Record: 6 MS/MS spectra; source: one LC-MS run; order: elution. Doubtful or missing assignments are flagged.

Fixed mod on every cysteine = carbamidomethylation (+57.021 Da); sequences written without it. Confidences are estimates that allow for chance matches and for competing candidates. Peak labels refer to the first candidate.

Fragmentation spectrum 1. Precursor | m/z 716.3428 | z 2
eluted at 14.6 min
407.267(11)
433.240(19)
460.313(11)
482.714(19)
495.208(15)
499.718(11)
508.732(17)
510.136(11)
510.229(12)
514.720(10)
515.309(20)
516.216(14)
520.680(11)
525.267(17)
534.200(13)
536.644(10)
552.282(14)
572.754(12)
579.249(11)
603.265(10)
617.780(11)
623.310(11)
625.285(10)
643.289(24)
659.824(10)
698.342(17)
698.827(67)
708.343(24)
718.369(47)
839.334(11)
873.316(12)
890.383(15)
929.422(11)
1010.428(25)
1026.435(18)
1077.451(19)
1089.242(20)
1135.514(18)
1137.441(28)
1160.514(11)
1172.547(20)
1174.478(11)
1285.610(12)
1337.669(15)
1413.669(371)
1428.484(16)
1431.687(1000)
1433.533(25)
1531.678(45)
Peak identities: nothing assigned
Assignment: none found
Precursor neutral mass: 1430.671 Da

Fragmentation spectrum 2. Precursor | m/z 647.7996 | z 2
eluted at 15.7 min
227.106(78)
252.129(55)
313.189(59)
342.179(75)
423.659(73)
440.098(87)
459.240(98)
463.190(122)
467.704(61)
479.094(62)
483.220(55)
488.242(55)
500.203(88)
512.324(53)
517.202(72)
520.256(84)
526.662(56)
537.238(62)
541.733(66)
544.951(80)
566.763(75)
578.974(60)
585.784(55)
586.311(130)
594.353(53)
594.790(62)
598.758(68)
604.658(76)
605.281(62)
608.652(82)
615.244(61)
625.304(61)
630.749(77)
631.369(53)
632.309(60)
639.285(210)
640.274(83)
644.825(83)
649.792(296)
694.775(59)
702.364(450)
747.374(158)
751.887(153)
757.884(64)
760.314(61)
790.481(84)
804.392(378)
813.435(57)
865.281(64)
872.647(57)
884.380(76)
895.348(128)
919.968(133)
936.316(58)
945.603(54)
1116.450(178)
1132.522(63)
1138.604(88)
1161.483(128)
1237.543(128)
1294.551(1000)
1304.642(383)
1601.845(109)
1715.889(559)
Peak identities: nothing assigned
Assignment: no peptide assigned
Precursor neutral mass: 1293.585 Da

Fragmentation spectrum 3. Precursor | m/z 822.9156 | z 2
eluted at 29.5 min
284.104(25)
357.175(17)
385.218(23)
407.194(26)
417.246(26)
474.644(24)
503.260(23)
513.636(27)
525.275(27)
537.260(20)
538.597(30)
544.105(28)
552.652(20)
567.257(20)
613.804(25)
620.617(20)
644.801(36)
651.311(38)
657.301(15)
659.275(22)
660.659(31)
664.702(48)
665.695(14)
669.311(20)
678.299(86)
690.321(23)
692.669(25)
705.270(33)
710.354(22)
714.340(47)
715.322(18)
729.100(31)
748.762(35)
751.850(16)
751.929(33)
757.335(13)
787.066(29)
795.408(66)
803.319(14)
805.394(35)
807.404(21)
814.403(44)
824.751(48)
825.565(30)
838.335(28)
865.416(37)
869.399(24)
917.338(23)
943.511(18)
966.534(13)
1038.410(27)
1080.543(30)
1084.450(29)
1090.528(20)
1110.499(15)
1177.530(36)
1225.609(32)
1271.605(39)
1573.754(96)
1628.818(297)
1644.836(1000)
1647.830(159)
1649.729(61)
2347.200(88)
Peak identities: nothing assigned
Assignment: none found
Precursor neutral mass: 1643.817 Da

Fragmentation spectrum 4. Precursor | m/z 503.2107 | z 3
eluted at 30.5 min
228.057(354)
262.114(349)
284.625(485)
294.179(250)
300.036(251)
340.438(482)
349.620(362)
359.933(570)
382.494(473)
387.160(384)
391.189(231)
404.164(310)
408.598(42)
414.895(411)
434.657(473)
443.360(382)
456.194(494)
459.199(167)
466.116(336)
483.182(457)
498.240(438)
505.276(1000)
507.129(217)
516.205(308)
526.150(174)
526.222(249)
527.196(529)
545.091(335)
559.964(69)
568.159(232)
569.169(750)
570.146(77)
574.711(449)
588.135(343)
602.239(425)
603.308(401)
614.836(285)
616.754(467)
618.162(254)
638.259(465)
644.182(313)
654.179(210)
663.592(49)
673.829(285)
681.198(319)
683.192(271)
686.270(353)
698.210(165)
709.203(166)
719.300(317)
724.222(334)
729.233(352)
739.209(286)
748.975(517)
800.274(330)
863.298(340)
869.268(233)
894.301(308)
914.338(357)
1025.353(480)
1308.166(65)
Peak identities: nothing assigned
Assignment: unknown
Precursor neutral mass: 1506.610 Da

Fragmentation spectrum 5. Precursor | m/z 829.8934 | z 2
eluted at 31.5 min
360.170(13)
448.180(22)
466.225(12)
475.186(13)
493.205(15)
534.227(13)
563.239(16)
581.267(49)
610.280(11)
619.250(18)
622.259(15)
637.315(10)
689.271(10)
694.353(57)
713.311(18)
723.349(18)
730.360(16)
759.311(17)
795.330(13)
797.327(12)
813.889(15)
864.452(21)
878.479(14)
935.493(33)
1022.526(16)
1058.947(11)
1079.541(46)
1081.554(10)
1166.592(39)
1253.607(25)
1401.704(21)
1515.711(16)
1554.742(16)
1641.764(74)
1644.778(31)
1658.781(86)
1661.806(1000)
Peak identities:
- 475.186: b5-H2O
- 493.205: b5
- 1079.541: y9
- 1166.592: y10
- 1554.742: y14-NH3
- 1658.781: p
Assignment: SFSNGSLNFSQIDSR, probability 60%
Precursor neutral mass: 1657.772 Da

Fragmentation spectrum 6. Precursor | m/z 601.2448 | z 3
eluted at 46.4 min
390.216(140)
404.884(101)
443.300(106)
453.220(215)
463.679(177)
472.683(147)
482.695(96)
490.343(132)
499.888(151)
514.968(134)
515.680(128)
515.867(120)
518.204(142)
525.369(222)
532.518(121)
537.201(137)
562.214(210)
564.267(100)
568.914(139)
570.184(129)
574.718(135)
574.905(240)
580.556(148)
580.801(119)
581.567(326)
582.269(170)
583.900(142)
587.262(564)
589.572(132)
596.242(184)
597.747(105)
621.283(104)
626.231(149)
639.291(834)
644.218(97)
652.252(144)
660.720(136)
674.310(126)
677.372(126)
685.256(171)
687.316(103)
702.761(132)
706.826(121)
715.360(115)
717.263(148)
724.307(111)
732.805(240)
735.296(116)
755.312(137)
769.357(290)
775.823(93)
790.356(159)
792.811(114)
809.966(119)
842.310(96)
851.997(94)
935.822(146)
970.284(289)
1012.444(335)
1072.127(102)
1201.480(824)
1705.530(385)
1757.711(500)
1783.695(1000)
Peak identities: nothing assigned
Assignment: unknown
Precursor neutral mass: 1800.713 Da

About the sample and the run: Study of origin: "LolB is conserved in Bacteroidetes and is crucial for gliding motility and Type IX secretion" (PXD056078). The sample analysed here came from Flavobacterium johnsoniae. Peptides were produced with trypsin as the protease. Data acquired on timsTOF Pro.